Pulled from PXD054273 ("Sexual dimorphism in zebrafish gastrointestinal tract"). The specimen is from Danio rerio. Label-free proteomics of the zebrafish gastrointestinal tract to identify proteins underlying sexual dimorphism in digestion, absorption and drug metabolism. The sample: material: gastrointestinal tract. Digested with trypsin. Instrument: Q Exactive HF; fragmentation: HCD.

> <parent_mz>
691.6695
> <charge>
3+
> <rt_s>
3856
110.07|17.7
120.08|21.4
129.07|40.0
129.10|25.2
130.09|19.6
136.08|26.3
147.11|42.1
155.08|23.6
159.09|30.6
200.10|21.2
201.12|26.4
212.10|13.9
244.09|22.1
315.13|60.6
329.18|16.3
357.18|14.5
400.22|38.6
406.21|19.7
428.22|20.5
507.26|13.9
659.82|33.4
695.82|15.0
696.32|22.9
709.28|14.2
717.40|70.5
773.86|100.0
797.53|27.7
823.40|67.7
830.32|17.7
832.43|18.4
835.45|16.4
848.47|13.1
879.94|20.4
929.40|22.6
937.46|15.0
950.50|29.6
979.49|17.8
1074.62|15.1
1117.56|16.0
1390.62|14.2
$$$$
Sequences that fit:
* AGADIVGVNC[Carbamidomethyl]HFDPLTC[Carbamidomethyl]VK | 99%
Chemical formula: C89H141N25O28S2 | Explained intensity: 68% | Backbone bonds with an ion: 12 of 18 | From protein: Betaine--homocysteine S-methyltransferase 1 (bhmt, Q32LQ4) | Species: Danio rerio
Peak annotations:
| m/z | ion |
|---|---|
| 110.07 | imm(H) |
| 120.08 | imm(F) |
| 129.07 | b2 |
| 129.10 | y1-18 |
| 130.09 | y1-17 |
| 147.11 | y1 |
| 200.10 | b3 |
| 244.09 | int(GAD) |
| 315.13 | b4 |
| 357.18 | int(GADI) |
| 400.22 | a5 |
| 406.21 | y3 |
| 428.22 | b5 |
| 507.26 | y4 |
| 695.82 | y11^2+ |
| 696.32 | y11^2+ iso1 |
| 717.40 | y6 |
| 773.86 | y13^2+ |
| 823.40 | y14^2+ |
| 832.43 | y7 |
| 879.94 | y15^2+ |
| 937.46 | y16^2+ |
| 979.49 | y8 |
| 1390.62 | y11 |